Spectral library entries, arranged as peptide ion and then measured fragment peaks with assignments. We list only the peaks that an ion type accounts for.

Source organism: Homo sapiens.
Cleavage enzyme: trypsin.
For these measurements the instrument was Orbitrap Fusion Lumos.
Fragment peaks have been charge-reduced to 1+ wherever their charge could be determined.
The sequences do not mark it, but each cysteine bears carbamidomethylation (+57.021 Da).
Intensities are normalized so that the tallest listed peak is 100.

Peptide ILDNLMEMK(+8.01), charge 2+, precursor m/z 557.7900
137.116/3[y1-H2O]  199.180/37[a2]  202.082/2[internal-DN-CO]  227.175/11[b2]  230.078/2[internal-DN]
286.168/5[y2]  342.201/3[b3]  343.161/4[internal-LDN]  415.210/3[y3]  501.252/2[y8 2+]
546.250/6[y4]  659.332/4[y5]  773.378/13[y6]  888.406/100[y7]  1001.489/54[y8]
Posterior probability: 99%

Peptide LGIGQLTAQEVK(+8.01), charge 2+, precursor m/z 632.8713
137.117/4[y1-H2O]  143.118/3[a2]  155.127/6[y1]  171.113/4[b2]  254.196/5[y2]
299.172/8[internal-IGQ]  356.194/4[internal-GIGQ]  511.300/4[y4]  582.334/8[y5]  683.382/46[y6]
796.465/36[y7]  924.523/19[y8]  964.523/11[y9-NH3]  981.547/100[y9]  1151.653/8[y11]
Posterior probability: 99%

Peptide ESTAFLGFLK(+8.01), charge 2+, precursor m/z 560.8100
120.081/11[imm F]  155.127/10[y1]  189.087/10[a2]  199.072/7[b2-H2O]  219.113/7[internal-AF]
300.120/13[b3-H2O]  318.181/12[internal-FLG]  371.156/35[b4-H2O]  472.302/54[y4]  518.228/8[b5-H2O]
585.386/51[y5]  732.455/100[y6]  803.492/43[y7]  904.536/30[y8]
Posterior probability: 99%